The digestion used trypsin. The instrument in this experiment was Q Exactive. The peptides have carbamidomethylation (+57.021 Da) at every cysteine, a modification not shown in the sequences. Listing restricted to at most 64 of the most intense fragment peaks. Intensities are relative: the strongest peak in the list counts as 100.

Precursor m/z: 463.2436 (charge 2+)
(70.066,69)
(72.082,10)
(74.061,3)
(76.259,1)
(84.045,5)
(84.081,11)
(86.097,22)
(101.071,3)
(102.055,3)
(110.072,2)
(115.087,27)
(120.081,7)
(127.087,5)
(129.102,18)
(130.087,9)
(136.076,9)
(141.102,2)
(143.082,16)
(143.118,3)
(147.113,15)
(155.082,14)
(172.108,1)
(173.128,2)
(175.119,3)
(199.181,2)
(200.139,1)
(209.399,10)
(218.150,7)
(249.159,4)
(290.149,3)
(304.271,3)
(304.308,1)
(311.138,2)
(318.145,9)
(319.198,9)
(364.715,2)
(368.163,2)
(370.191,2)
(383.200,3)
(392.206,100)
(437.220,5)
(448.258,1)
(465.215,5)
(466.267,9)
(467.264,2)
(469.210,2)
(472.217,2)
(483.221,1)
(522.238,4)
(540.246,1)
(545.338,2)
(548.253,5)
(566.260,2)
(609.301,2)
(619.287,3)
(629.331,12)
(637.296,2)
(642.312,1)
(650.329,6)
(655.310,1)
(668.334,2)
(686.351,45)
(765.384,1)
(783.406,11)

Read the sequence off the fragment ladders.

For precursor m/z 463.2436 and charge 2+: neutral mass 924.473 Da.

The y ions, taken from the C-terminus, build up from water plus a proton (19.018):
y1 147.113: +128.095 = K
y2 218.150: +71.037 = A
y3 319.198: +101.048 = T
y4 466.267: +147.069 = F
y5 629.331: +163.064 = Y
y6 686.351: +57.020 = G
y7 783.406: +97.055 = P
Taking the last y ion from MH+ leaves 142.07 = a gap consistent with A + A

These singly charged ions give only part of the sequence: [142.07]PGYFTAK.

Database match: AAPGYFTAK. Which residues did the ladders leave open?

AA weighs 142.074, for the gap of 142.07.
Its calculated mass is 924.471 Da, and the precursor gives 924.473.

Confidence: 0.99
Peak identities: y1 = 147.113, y2 = 218.150, y3 = 319.198, y4 = 466.267, y5 = 629.331, y6 = 686.351, y7 = 783.406, y7²⁺ = 392.206, b2 = 143.082, y1-H2O = 129.102, y1-NH3 = 130.087, y2-H2O = 200.139, y4-H2O = 448.258, y6-H2O = 668.334, y7-H2O²⁺ = 383.200, a2 = 115.087, internal PG-CO = 127.087, internal PG = 155.082, internal YF = 311.138, internal PGY = 318.145, internal GYF = 368.163, internal PGYF = 465.215, internal GYFT = 469.210, internal YFTA = 483.221, internal PGYFT = 566.260, internal PGYFTA = 637.296, immonium P = 70.066, immonium T = 74.061, immonium K-NH3 = 84.081, immonium F = 120.081, immonium Y = 136.076